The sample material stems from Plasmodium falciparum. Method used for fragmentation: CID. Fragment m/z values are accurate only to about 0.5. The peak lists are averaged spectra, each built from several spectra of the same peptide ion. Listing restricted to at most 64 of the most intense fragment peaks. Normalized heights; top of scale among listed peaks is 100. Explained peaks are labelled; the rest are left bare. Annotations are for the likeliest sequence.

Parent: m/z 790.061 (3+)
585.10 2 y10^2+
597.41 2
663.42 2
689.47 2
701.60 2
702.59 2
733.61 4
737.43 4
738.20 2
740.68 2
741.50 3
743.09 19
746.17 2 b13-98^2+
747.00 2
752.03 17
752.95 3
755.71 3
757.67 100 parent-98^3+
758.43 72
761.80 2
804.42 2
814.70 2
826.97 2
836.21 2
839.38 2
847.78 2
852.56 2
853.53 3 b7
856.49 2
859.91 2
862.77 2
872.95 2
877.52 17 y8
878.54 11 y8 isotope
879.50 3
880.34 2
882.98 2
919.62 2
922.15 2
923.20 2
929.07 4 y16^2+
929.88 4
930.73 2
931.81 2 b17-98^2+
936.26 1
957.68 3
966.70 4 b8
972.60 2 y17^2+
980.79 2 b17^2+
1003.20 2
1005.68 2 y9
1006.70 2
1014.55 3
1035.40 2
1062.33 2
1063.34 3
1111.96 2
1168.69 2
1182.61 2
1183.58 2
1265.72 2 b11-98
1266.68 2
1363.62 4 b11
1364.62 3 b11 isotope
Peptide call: S(ph)RTSLNNLSFYKPNASVYVK - low; else SRTS(ph)LNNLSFYKPNASVYVK - very low; else SRT(ph)SLNNLSFYKPNASVYVK - very low
Localization is not certain.